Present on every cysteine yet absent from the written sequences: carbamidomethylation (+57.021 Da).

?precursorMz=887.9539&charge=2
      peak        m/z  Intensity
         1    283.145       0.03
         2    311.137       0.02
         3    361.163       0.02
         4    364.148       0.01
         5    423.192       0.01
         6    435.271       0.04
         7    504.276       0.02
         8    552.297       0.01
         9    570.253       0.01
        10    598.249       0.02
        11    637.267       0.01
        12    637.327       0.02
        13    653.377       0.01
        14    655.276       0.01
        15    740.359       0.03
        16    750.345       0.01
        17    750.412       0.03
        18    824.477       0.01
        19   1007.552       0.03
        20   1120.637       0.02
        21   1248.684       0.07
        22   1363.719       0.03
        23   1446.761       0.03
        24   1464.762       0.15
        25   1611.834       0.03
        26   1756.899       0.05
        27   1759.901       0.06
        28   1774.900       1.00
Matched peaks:
y3 +FLR	435.271
y5 +SD	637.327
y6 +L	750.412
y8 +KE	1007.552
y8++	504.276
y9 +L	1120.637
y11 +AG	1248.684
y12 +D	1363.719
y13 +T	1464.762
y14 +F	1611.834
b2 +YF	311.137
b5 +TDA	598.249
b6 +G	655.276
y13-H2O	1446.761
b6-H2O	637.267
b7-H2O	750.345
a2	283.145
a5	570.253
prec	1774.900
FTD internal	364.148
First choice: YFTDAGLKELSDFLR
How sure: very high, 99%
Modified residues: none; Theoretical neutral mass: 1773.8938 Da; Bonds covered: 10 of 14; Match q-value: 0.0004; Organism: Homo sapiens; Measured neutral mass: 1773.893 Da

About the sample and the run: Sampled organism(s): Homo sapiens. Digestion enzyme: trypsin. Data acquired on Q Exactive. Fragments with a clear isotope pattern were recalculated as singly charged ions.